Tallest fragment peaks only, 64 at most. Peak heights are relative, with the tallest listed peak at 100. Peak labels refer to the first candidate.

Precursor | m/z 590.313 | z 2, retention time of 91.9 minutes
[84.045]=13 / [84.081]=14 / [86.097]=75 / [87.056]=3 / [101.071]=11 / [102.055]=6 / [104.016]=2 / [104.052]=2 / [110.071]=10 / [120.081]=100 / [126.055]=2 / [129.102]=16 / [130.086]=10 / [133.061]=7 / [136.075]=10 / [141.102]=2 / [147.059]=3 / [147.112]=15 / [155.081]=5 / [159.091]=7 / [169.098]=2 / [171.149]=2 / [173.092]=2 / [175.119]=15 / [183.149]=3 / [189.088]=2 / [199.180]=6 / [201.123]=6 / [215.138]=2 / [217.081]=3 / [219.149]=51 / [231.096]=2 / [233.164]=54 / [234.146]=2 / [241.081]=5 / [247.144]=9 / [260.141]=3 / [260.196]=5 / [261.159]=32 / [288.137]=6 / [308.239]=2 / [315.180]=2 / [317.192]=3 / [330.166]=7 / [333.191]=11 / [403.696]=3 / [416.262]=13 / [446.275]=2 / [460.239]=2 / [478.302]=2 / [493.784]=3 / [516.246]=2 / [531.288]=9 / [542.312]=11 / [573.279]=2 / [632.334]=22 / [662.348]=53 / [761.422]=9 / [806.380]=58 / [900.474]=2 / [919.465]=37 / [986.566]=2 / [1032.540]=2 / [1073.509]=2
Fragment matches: Imm-L/I = 86.097 | Imm-F = 120.081 | y1 = 175.119 | TD-CO internal = 189.088 | TD internal = 217.081 | a2 = 233.164 | IC[Propionamide]-CO internal = 260.141 | b2 = 261.159 | IC[Propionamide] internal = 288.137 | y3 = 317.192 | y7 2+ = 403.696 | y4 = 416.262 | y8 2+ = 460.239 | y5 = 531.288 | y6 = 632.334 | y7 = 806.380 | y8 = 919.465 | y9 = 1032.540
Putative peptide: FLIC[Propionamide]TDVAAR (prob. 0.90)
Mods: propionamide on C4
Elemental formula: C52H86N14O15S
Monoisotopic mass: 1178.6118 Da
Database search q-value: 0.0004
Species: Mus musculus

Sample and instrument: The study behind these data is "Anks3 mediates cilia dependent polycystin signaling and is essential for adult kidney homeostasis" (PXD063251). Organism(s): Mus musculus. Anti-Anks3 immunoprecipitation with Protein G magnetic beads; SDS-PAGE, 75 kDa band excised, in-gel reduction, alkylation and trypsin digestion; nanoACQUITY C18 nanoLC, Orbitrap HCD MS/MS, label-free quantitation, triplicate injections. Conditions of this sample: strain: Pkd1 flox/flox; Pax8rtTA; TetOCre; material: primary kidney cell culture; extract: anti-Anks3 immunoprecipitate, 75 kDa gel band. Proteolysis: trypsin. Note that the instrument was Q Exactive Plus.